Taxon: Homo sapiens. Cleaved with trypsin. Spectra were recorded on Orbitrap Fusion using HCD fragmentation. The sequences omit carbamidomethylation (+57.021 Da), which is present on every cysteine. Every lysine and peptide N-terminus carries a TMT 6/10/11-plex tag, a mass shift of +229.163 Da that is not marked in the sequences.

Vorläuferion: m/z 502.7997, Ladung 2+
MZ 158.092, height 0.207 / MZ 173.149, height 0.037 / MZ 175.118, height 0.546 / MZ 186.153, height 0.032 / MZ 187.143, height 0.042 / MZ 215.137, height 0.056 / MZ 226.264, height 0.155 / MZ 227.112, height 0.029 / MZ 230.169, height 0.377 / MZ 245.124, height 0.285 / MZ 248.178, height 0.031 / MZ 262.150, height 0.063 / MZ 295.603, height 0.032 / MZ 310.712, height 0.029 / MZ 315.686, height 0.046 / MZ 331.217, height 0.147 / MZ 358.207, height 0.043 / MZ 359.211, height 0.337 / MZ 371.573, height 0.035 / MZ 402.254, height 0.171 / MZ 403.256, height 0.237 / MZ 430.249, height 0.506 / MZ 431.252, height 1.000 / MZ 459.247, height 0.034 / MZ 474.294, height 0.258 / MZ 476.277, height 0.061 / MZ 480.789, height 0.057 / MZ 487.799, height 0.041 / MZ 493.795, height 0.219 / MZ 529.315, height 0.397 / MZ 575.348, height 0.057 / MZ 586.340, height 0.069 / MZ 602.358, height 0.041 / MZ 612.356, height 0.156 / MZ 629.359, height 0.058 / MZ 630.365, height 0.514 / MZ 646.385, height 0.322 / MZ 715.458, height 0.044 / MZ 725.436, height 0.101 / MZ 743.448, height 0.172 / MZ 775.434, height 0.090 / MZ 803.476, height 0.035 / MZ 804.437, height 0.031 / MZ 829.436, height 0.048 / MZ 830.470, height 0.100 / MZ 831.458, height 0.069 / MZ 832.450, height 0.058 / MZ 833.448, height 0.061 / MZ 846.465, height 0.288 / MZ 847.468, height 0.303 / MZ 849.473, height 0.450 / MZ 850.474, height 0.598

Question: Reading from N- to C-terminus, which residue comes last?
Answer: R (arginine).

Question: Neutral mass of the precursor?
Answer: The neutral mass is 1003.585 Da, from (m/z − 1.00728) × 2.

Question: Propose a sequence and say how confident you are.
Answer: EAVTLSR (99%)

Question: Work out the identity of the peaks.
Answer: 175.12 (y1), 262.15 (y2), 476.28 (y4), 575.35 (y5), 646.39 (y6), 359.21 (b1), 430.25 (b2), 529.32 (b3), 630.37 (b4), 743.45 (b5), 830.47 (b6), 158.09 (y1-NH3), 245.12 (y2-NH3), 358.21 (y3-NH3), 459.25 (y4-NH3), 629.36 (y6-NH3), 612.36 (b4-H2O), 725.44 (b5-H2O), 331.22 (a1), 402.25 (a2), 493.80 (precursor-H2O 2+), 187.14 (int TL-CO), 215.14 (int TL), 230.17 (cleaved tag)

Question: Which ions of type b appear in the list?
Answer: b1, b2, b3, b4, b5 and b6.

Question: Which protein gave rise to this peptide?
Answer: Prostaglandin reductase 3 (PTGR3, Q8N4Q0), residues 47 to 53.

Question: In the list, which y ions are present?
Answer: y1, y2, y4, y5 and y6.